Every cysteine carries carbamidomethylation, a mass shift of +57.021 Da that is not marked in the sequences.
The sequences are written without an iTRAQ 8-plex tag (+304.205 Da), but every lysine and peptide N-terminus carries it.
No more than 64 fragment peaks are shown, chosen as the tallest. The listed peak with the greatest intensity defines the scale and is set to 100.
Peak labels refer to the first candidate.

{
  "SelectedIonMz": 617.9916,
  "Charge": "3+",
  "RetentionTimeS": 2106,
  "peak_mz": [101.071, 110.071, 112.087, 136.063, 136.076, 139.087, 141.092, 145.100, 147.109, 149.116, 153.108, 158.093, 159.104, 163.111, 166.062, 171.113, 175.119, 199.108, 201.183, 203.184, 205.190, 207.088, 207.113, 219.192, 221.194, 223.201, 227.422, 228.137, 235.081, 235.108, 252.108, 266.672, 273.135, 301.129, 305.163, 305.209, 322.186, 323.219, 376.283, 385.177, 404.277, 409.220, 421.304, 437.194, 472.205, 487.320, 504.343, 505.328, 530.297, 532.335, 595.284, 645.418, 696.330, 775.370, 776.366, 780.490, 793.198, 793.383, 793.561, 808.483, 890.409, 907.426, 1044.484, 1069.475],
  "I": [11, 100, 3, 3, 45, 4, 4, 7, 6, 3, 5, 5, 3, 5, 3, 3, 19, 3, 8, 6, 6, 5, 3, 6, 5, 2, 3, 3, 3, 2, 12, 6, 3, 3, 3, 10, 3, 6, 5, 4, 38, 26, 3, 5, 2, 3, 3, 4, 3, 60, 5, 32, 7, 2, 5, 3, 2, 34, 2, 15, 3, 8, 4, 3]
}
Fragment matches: y1+ +R at 175.119, y2+ +F at 322.186, y3+ +S at 409.220, y5+ +AN[Deamidated] at 595.284, y6+ +T at 696.330, y7+ +P at 793.383, y8+ +N at 907.426, y9+ +H at 1044.484, b1+ +V at 404.277, b2+ +Q at 532.335, b3+ +I at 645.418, b4+ +Y at 808.483, b6++ +HN at 530.297, y1-NH3+ at 158.093, y2-NH3+ at 305.163, y7-H2O+ at 775.370, y7-NH3+ at 776.366, y8-NH3+ at 890.409, a1+ at 376.283, a2+ at 504.343, a4+ at 780.490, internal PT-CO at 171.113, internal PT at 199.108, internal SF-CO at 207.113, internal SF at 235.108, internal HN at 252.108, internal YH-CO at 273.135, internal YH at 301.129, internal PTAN[Deamidated]S at 472.205, imm Q at 101.071, imm H at 110.071, imm R-NH3 at 112.087, imm Y at 136.076, whole tag at 305.209
ID: VQIYHNPTAN[Deamidated]SFR
Conf.: near certain, 98%
Could also be: none found
Modifications: deamidation on N10
Elemental formula: C76[13C]7H126N23[15N]O24
Precursor error: -2.8 ppm
Explained intensity: 80%
Taxon: Capra hircus
Precursor neutral mass: 1850.953 Da
Order taken from the database: A9-N10

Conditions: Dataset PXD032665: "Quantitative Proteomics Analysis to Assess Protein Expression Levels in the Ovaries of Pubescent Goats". Taxon: Capra hircus. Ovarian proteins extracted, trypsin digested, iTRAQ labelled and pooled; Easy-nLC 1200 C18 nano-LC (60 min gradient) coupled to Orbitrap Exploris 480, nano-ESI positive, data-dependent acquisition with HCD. Sample details: strain: Anhui white goat; material: ovary; itraq mix: prepubertal and pubertal ovaries. Proteins were cut into peptides with trypsin.